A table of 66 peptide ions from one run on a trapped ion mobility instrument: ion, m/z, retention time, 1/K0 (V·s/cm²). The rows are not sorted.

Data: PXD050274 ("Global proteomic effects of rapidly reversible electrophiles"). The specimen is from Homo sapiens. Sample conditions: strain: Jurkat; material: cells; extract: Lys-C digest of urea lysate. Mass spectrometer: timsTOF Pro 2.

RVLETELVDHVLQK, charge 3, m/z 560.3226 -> 1/K0 0.844, RT 31.5 min
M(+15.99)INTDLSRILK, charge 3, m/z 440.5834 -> 1/K0 0.729, RT 32.7 min
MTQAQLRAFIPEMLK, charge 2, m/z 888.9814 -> 1/K0 1.131, RT 41.2 min
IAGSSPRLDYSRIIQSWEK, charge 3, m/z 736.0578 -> 1/K0 0.978, RT 36.9 min
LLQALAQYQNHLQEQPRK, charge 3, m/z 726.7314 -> 1/K0 0.942, RT 29.4 min
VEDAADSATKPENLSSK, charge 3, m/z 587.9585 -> 1/K0 0.840, RT 18.8 min
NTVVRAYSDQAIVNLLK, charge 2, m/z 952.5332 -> 1/K0 1.134, RT 38.0 min
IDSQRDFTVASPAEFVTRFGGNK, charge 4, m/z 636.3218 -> 1/K0 0.886, RT 37.6 min
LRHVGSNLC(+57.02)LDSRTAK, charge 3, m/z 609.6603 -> 1/K0 0.851, RT 19.0 min
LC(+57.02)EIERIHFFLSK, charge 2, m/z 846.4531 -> 1/K0 1.080, RT 35.8 min
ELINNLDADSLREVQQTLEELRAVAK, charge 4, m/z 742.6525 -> 1/K0 0.939, RT 50.4 min
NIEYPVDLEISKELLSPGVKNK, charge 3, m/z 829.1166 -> 1/K0 1.044, RT 39.6 min
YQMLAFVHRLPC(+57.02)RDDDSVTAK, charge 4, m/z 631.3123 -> 1/K0 0.873, RT 31.3 min
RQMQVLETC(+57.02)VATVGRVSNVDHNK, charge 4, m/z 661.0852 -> 1/K0 0.909, RT 27.8 min
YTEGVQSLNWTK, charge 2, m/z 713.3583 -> 1/K0 0.968, RT 30.8 min
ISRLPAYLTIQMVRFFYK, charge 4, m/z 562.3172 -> 1/K0 0.824, RT 47.0 min
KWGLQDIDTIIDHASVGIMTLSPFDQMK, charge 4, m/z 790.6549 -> 1/K0 1.009, RT 54.5 min
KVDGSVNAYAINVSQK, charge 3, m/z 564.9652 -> 1/K0 0.854, RT 25.6 min
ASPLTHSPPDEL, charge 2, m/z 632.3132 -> 1/K0 0.887, RT 28.5 min
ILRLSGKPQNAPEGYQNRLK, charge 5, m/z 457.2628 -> 1/K0 0.797, RT 23.0 min
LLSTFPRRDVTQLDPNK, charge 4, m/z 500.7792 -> 1/K0 0.827, RT 28.4 min
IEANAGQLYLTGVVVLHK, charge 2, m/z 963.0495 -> 1/K0 1.178, RT 38.7 min
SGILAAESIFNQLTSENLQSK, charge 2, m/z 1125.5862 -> 1/K0 1.210, RT 48.4 min
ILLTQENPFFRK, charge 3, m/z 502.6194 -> 1/K0 0.750, RT 35.9 min
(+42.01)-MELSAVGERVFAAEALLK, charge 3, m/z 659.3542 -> 1/K0 0.915, RT 52.9 min
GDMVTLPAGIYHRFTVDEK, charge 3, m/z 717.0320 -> 1/K0 0.888, RT 36.3 min
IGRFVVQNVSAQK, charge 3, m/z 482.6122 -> 1/K0 0.741, RT 24.9 min
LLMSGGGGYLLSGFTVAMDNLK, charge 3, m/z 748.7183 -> 1/K0 1.007, RT 52.6 min
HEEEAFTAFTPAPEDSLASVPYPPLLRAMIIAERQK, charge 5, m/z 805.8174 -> 1/K0 1.037, RT 48.2 min
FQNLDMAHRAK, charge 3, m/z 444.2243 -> 1/K0 0.718, RT 19.4 min
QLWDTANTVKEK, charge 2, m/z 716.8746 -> 1/K0 1.008, RT 25.3 min
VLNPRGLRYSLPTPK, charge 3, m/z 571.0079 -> 1/K0 0.874, RT 29.1 min
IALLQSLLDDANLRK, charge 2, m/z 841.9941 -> 1/K0 1.087, RT 44.6 min
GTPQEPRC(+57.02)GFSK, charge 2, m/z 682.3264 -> 1/K0 0.909, RT 17.8 min
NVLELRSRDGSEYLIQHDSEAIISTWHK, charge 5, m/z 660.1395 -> 1/K0 0.893, RT 36.8 min
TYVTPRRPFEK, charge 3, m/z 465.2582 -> 1/K0 0.735, RT 20.1 min
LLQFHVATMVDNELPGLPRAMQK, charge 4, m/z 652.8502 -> 1/K0 0.905, RT 40.4 min
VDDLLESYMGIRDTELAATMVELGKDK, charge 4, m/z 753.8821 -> 1/K0 1.000, RT 46.7 min
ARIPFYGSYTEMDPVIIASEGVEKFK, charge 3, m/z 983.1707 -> 1/K0 1.151, RT 44.2 min
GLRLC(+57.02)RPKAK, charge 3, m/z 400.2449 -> 1/K0 0.727, RT 15.0 min
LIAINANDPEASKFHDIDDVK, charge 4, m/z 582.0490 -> 1/K0 0.859, RT 31.0 min
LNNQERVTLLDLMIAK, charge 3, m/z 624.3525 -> 1/K0 0.859, RT 41.8 min
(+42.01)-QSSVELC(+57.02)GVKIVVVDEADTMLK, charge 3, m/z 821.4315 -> 1/K0 1.029, RT 47.3 min
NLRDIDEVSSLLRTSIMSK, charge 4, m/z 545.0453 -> 1/K0 0.824, RT 41.9 min
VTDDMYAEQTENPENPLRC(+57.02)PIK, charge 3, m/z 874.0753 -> 1/K0 0.962, RT 30.6 min
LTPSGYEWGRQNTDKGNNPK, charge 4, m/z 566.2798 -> 1/K0 0.852, RT 22.0 min
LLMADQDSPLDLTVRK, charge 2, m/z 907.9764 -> 1/K0 1.138, RT 35.7 min
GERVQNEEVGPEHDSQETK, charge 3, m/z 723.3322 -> 1/K0 0.881, RT 15.5 min
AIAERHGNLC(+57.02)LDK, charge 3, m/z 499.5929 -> 1/K0 0.743, RT 19.2 min
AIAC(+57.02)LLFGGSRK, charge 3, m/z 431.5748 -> 1/K0 0.746, RT 32.9 min
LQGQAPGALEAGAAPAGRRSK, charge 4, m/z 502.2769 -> 1/K0 0.780, RT 20.3 min
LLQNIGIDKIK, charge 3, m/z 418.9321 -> 1/K0 0.714, RT 30.0 min
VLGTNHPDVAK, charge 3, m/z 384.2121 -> 1/K0 0.715, RT 17.6 min
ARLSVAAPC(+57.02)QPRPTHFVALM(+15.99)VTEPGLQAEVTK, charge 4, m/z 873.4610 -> 1/K0 1.097, RT 43.3 min
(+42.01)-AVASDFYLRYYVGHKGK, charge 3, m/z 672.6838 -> 1/K0 0.907, RT 35.3 min
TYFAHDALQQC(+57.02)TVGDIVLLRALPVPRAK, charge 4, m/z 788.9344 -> 1/K0 0.994, RT 41.5 min
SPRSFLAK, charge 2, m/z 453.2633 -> 1/K0 0.802, RT 29.7 min
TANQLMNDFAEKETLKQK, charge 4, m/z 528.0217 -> 1/K0 0.772, RT 28.8 min
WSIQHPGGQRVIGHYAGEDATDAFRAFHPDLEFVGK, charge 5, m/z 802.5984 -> 1/K0 0.992, RT 37.2 min
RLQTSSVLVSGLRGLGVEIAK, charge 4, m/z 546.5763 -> 1/K0 0.818, RT 38.5 min
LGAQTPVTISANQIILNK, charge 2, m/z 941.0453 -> 1/K0 1.131, RT 37.4 min
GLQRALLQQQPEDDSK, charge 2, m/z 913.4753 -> 1/K0 1.081, RT 24.4 min
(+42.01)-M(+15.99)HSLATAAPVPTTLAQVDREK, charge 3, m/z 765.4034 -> 1/K0 1.044, RT 32.4 min
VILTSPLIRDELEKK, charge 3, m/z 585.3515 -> 1/K0 0.844, RT 32.2 min
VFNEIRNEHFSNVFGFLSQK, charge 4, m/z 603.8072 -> 1/K0 0.822, RT 40.0 min
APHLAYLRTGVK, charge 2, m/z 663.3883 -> 1/K0 0.954, RT 23.3 min